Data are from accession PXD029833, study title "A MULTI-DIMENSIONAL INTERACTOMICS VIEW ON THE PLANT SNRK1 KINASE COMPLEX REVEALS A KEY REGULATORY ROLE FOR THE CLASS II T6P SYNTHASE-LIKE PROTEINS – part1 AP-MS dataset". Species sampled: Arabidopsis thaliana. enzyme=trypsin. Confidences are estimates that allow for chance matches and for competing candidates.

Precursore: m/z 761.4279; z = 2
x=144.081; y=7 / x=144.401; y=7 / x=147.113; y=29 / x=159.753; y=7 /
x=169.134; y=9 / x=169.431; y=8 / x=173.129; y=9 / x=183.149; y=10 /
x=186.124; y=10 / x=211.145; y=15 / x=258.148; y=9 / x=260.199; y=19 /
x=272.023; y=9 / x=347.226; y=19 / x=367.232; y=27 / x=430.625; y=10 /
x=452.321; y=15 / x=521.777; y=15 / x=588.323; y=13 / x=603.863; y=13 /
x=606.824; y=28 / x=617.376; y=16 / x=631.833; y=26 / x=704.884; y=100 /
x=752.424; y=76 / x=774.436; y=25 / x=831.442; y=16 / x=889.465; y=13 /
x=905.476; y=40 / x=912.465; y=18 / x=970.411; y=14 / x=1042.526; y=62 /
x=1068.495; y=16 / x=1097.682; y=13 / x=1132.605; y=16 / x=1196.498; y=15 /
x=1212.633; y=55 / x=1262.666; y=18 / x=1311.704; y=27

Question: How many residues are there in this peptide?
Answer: 14 residues long.

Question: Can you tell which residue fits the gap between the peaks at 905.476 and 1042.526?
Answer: For a gap of 137.050, the match is histidine (H), with residue mass 137.059.

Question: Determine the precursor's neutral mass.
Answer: First m/z − 1.00728, then × 2: 1520.841 Da.

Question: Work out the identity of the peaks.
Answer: 147.113 is y1 +K, 260.199 is y2 +I, 347.226 is y3 +S, 774.436 is y7, 905.476 is y8 +M, 1042.526 is y9 +H, 521.777 is y9^2+, 1212.633 is y11 +GI, 606.824 is y11^2+, 1311.704 is y12 +V, 704.884 is y13^2+ +P, 211.145 is b2 +LP, 367.232 is b4 +VG, 617.376 is b6 +IH, 588.323 is b11^2+, 1262.666 is b12 +S, 631.833 is b12^2+, 183.149 is a2, 752.424 is prec-H2O^2+

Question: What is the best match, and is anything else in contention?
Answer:
- LPVGIHMGQIESIK (confidence 99%)

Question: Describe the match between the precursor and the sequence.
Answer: That is an error of +1.8 ppm, since the calculated m/z is 761.4265.

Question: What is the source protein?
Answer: Probable alpha,alpha-trehalose-phosphate synthase [UDP-forming] 11 (TPS11, Q9ZV48), residues 293 to 306 (other genes whose proteins hold it: 3).

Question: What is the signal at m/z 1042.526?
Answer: m/z 1042.526 is y9: the last 9 residues (HMGQIESIK), charge 1+.

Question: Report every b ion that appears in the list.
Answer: b2, b4, b6, b11 and b12.